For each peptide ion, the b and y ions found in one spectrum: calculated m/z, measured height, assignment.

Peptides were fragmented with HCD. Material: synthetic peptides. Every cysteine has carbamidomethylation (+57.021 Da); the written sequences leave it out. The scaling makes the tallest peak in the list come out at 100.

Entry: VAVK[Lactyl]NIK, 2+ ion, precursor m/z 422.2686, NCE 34
147.113	37	y1
171.113	32	b2
260.197	2	y2
270.181	2	b3
374.240	24	y3
470.297	3	b4
574.356	100	y4
584.340	2	b5
697.424	2	b6
744.461	3	y6

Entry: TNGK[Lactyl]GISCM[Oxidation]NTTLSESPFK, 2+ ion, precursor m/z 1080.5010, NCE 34
147.113	24	y1
216.098	39	b2
273.119	32	b3
294.181	20	y2
391.234	100	y3
473.235	12	b4
478.266	83	y4
530.257	15	b5
607.309	26	y5
694.341	93	y6
807.425	38	y7
908.472	46	y8
1009.520	35	y9
1123.563	24	y10
1270.598	16	y11

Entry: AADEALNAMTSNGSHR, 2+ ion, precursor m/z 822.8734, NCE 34
143.081	9	b2
175.119	71	y1
258.108	28	b3
312.178	5	y2
387.151	27	b4
399.210	7	y3
456.231	12	y4
458.188	24	b5
570.274	10	y5
571.272	11	b6
657.306	26	y6
685.315	7	b7
756.352	6	b8
758.354	47	y7
889.394	55	y8
960.432	62	y9
1074.474	100	y10
1075.472	40	b11
1187.559	60	y11
1258.596	25	y12

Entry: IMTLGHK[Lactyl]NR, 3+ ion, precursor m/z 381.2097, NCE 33
175.119	51	y1
245.132	1	b2
289.162	16	y2
313.672	40	y4++
342.183	33	y5++
398.725	13	y6++
449.249	4	y7++
489.278	47	y3
514.769	2	y8++
626.337	21	y4
683.358	100	y5
796.442	26	y6
897.490	14	y7

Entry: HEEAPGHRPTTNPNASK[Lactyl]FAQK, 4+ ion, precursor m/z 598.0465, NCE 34
147.113	29	y1
267.109	35	b2
275.171	6	y2
346.208	21	y3
443.209	14	b12+++
467.188	26	b4
475.560	9	b13+++
493.277	28	y4
506.241	11	b9++
531.783	17	y9++
537.254	9	b15+++
556.765	11	b10++
566.264	14	b16+++
588.804	12	y10++
590.308	15	y15+++
607.289	14	b11++
664.311	100	b12++
693.393	24	y5
780.425	26	y6
851.462	24	y7
965.505	10	y8

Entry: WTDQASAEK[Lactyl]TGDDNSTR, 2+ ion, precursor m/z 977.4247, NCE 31
175.119	71	y1
276.167	32	y2
288.134	31	b2
363.199	7	y3
403.161	10	b3
477.242	35	y4
531.220	4	b4
592.269	71	y5
602.257	34	b5
707.295	25	y6
712.318	13	y13++
760.326	4	b7
764.317	100	y7
865.365	55	y8
1065.481	71	y9
1089.485	3	b9
1190.532	6	b10
1194.523	76	y10
1265.560	48	y11
1352.592	92	y12
1423.630	46	y13
1551.688	16	y14
1666.715	7	y15

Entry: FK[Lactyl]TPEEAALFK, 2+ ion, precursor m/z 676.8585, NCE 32
147.113	49	y1
275.173	4	y5++
294.181	15	y2
338.171	3	b5++
348.192	79	b2
402.692	3	b6++
407.265	16	y3
449.239	59	b3
452.742	6	y8++
478.302	9	y4
503.266	4	y9++
530.271	7	b9++
549.340	5	y5
675.335	2	b5
678.382	3	y6
807.425	4	y7
875.415	1	b7
904.477	100	y8
946.452	6	b8
1005.525	41	y9
1059.536	1	b9
1205.641	1	y10
1206.604	22	b10

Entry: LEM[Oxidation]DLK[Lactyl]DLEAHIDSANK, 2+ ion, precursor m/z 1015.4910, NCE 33
147.113	15	y1
243.134	61	b2
261.156	38	y2
332.193	16	y3
390.169	24	b3
419.225	52	y4
505.196	67	b4
534.252	57	y5
618.280	17	b5
647.336	44	y6
706.854	6	y12++
763.396	10	y13++
784.395	67	y7
818.396	7	b6
820.910	4	y14++
855.432	63	y8
894.428	9	y15++
933.423	12	b7
958.949	5	y16++
984.474	39	y9
1097.559	48	y10
1212.585	100	y11
1412.702	73	y12
1525.786	17	y13
1611.757	5	b13
1640.813	18	y14